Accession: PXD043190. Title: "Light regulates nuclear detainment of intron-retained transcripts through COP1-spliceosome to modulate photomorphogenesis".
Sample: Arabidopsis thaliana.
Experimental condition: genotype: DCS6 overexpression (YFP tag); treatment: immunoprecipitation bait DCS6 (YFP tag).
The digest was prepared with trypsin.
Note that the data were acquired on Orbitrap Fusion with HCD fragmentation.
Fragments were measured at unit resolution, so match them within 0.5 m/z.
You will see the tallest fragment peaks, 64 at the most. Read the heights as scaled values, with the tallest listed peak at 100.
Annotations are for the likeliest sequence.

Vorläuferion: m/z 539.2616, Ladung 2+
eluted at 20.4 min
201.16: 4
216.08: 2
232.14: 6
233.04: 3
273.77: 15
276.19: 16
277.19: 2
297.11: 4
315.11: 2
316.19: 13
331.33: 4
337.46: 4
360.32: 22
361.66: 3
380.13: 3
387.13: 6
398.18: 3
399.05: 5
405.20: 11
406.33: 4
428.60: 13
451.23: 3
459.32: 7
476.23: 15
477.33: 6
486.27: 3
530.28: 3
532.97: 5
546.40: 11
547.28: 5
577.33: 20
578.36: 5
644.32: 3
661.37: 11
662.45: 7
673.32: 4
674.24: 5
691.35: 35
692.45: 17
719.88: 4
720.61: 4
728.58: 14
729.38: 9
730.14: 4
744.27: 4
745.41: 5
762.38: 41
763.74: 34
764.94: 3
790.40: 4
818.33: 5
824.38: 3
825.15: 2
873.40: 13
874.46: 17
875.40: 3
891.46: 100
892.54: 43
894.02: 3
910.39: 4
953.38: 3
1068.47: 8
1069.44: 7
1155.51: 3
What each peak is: 276.19 = y(2); 405.20 = y(3); 476.23 = y(4); 577.33 = y(5); 691.35 = y(6); 762.38 = y(7); 891.46 = y(8); 316.19 = b(3); 459.32 = y(4)-17; 674.24 = y(6)-17; 745.41 = y(7)-17; 873.40 = y(8)-18; 874.46 = y(8)-17; 530.28 = parent-18^2; 406.33 = y(3) iso1; 477.33 = y(4) iso1; 578.36 = y(5) iso1; 692.45 = y(6) iso1; 892.54 = y(8) iso1
Peptide: SVEANTAETR (99%)
Modified residues: none; Share of listed intensity explained: 58%; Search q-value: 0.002; Neutral mass: 1076.509 Da